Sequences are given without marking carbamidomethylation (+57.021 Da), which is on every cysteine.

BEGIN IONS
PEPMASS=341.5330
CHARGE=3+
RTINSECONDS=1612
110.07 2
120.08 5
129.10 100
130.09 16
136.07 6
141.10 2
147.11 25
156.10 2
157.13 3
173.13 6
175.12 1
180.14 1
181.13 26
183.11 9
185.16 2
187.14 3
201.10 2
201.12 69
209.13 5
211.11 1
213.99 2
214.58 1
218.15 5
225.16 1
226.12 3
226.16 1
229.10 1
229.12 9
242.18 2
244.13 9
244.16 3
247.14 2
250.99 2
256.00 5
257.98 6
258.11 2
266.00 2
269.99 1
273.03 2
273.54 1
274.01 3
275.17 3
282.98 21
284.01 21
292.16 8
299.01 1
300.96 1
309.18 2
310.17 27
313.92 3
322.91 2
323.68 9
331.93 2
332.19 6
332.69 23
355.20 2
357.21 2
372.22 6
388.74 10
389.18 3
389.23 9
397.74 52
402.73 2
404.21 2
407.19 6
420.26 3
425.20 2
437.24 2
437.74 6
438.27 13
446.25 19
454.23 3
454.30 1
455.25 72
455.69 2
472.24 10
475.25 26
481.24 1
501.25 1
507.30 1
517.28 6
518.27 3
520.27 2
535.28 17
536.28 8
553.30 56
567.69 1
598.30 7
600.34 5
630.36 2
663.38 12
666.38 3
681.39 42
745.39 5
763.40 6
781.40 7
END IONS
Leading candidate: IDLKDKYK [99%]
Mass error: -3.5 ppm; Stretches of unproven order: none
What each peak is:
mz,ion
147.11,y1
310.17,y2
438.27,y3
553.30,y4
681.39,y5
397.74,y6++
455.25,y7++
229.12,b2
357.21,b6++
129.10,y1-H2O
130.09,y1-NH3
292.16,y2-H2O
420.26,y3-H2O
535.28,y4-H2O
663.38,y5-H2O
332.19,y5-H2O++
332.69,y5-NH3++
388.74,y6-H2O++
446.25,y7-H2O++
211.11,b2-H2O
201.12,a2
242.18,int(LK)
244.13,int(KD)
372.22,int(KDK)
407.19,int(DKY)
472.24,int(DLKD)
136.07,imm. Y

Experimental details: The sample was obtained from Homo sapiens. Spectra were acquired by HCD fragmentation.